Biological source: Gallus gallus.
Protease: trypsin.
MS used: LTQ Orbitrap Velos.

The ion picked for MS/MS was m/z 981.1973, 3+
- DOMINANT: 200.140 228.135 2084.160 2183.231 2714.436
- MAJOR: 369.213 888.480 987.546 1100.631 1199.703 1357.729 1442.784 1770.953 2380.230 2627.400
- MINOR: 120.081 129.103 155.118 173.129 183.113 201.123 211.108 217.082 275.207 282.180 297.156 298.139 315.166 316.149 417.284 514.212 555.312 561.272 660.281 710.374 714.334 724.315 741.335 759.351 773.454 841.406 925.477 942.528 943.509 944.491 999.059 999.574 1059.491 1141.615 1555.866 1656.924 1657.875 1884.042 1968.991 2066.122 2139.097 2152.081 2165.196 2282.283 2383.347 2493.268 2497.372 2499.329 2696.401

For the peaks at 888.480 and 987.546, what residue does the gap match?
Subtraction gives 99.066, which matches the residue mass of valine (V) (99.068).

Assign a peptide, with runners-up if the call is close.
NLSEDTVVSILNTINEVIVDNLEAAKK (prob. 0.99)

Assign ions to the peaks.
129.103 (y1-H2O); 173.129 (internal-LS-CO); 183.113 (internal-LS-H2O); 200.140 (a2); 201.123 (internal-LS); 211.108 (b2-NH3); 217.082 (internal-SE); 228.135 (b2); 275.207 (y2); 297.156 (b3-H2O); 298.139 (b3-NH3); 315.166 (b3); 316.149 (internal-DTV); 417.284 (y4); 660.281 (b6); 741.335 (b7-H2O); 759.351 (b7); 773.454 (y7); 888.480 (y8); 942.528 (y17++); 987.546 (y9); 999.059 (y18++); 1100.631 (y10); 1199.703 (y11); 1357.729 (y25++); 1442.784 (y13); 1555.866 (y14); 1656.924 (y15); 1770.953 (y16); 1884.042 (y17); 2066.122 (y19-H2O); 2084.160 (y19); 2152.081 (b20-NH3); 2165.196 (y20-H2O); 2183.231 (y20); 2282.283 (y21); 2383.347 (y22); 2627.400 (y24); 2696.401 (y25-H2O); 2714.436 (y25)

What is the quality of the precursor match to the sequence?
The calculated m/z is 981.1958, so the error is +1.5 ppm.

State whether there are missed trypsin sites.
1 in total, after K26.